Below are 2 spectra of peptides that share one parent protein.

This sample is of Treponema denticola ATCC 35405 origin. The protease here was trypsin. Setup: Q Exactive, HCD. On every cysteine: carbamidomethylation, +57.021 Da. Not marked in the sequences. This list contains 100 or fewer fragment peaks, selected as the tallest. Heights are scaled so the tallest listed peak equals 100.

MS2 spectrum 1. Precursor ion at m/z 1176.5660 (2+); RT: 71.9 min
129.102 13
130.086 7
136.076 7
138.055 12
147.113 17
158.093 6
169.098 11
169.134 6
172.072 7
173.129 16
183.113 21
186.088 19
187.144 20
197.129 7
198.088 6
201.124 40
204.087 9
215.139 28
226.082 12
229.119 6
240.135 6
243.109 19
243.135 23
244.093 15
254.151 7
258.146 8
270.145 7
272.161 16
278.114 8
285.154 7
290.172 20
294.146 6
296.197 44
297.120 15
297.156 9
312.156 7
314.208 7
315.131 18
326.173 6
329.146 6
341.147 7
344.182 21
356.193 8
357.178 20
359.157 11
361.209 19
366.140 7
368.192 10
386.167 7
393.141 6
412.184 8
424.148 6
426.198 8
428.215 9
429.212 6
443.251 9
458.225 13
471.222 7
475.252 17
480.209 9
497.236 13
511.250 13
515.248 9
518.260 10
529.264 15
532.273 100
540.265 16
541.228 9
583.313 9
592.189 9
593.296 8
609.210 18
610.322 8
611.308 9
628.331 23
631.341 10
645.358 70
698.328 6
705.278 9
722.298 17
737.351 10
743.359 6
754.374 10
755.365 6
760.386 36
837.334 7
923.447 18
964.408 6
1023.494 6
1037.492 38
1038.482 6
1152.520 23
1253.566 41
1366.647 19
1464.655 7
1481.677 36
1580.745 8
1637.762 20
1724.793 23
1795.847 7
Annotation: {"y1": 147.113, "y2": 290.172, "y3": 361.209, "y4": 475.252, "y5": 532.273, "y6": 645.358, "y7": 760.386, "y8": 923.447, "y9": 1037.492, "y10": 1152.520, "y11": 1253.566, "y12": 1366.647, "y13": 1481.677, "y14": 1580.745, "y15": 1637.762, "y16": 1724.793, "y17": 1795.847, "b2": 201.124, "b3": 314.208, "b4": 443.251, "b6": 628.331, "y1-18": 129.102, "y1-17": 130.086, "y2-18": 272.161, "y3-17": 344.182, "y4-17": 458.225, "y5-17": 515.248, "y7-17": 743.359, "y13-17": 1464.655, "b2-18": 183.113, "b3-18": 296.197, "b5-17": 540.265, "b6-18": 610.322, "b6-17": 611.308, "b8-18": 754.374, "b8-17": 755.365, "a2": 173.129, "NA-28 internal": 158.093, "GN internal": 172.072, "NA internal": 186.088, "TI-28 internal": 187.144, "TI-18 internal": 197.129, "TI internal": 215.139, "EN-18 internal": 226.082, "DI internal": 229.119, "GNA internal": 243.109, "IE internal": 243.135, "EN internal": 244.093, "NY internal": 278.114, "IGN internal": 285.154, "ENA-18 internal": 297.120, "ENA internal": 315.131, "NAE[+14.0157] internal": 329.146, "IGNA internal": 356.193, "IEN internal": 357.178, "SGVD internal": 359.157, "GNAE[+14.0157] internal": 386.167, "DNY internal": 393.141, "IENA internal": 428.215, "Y immonium": 136.076}
Ranking:
1. VTIENASGVDITDNYDIGNAE[+14.0157]K | probable, 90%

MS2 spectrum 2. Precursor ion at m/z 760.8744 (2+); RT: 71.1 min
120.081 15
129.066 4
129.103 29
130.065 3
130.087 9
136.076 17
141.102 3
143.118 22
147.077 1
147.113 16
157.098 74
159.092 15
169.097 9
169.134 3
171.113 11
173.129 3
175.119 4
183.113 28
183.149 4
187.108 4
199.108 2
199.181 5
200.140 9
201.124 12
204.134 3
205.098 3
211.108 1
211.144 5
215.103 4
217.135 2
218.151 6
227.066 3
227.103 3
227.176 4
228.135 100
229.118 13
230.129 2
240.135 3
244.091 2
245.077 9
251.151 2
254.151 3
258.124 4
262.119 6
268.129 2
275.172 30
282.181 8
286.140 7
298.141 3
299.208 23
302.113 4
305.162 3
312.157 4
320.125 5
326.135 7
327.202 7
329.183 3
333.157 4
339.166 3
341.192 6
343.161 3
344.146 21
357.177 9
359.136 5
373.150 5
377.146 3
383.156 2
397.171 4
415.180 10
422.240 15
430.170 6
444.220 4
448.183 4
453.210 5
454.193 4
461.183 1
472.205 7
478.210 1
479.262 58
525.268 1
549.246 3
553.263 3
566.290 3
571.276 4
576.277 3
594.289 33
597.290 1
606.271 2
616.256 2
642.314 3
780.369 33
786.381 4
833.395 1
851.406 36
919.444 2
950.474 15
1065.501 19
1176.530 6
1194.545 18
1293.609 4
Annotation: {"y1": 147.113, "y2": 218.151, "y3": 275.172, "y4": 422.240, "y5": 479.262, "y6": 594.289, "y7": 780.369, "y8": 851.406, "y9": 950.474, "y10": 1065.501, "y11": 1194.545, "y12": 1293.609, "b2": 157.098, "b3": 228.135, "b4": 327.202, "b6": 571.276, "y1-17": 130.087, "y2-17": 201.124, "y11-18": 1176.530, "b6-18": 553.263, "a2": 129.103, "a3": 200.140, "a4": 299.208, "GA internal": 129.066, "AV-28 internal": 143.118, "AV internal": 171.113, "DV-28 internal": 187.108, "GF internal": 205.098, "VE-18 internal": 211.108, "DV internal": 215.103, "ED-18 internal": 227.066, "VE internal": 229.118, "AW-28 internal": 230.129, "ED internal": 245.077, "AW internal": 258.124, "GFG internal": 262.119, "DVA internal": 286.140, "WN[+0.9840] internal": 302.113, "N[+0.9840]GF internal": 320.125, "VED-18 internal": 326.135, "GFGA internal": 333.157, "VED internal": 344.146, "GAVE internal": 357.177, "WN[+0.9840]G internal": 359.136, "AWN[+0.9840] internal": 373.150, "N[+0.9840]GFG internal": 377.146, "AVED internal": 415.180, "AWN[+0.9840]G internal": 430.170, "F immonium": 120.081, "W immonium": 159.092}
Ranking:
1. VGAVEDVAWN[+0.9840]GFGAK | secure, 99%

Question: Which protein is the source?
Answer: Protease complex-associated polypeptide (prcA, F7ITJ4).

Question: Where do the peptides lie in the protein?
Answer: VTIENASGVDITDNYDIGNAEK (151-172), VGAVEDVAWNGFGAK (182-196).

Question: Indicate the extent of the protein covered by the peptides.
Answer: 6% (37 of 639 residues).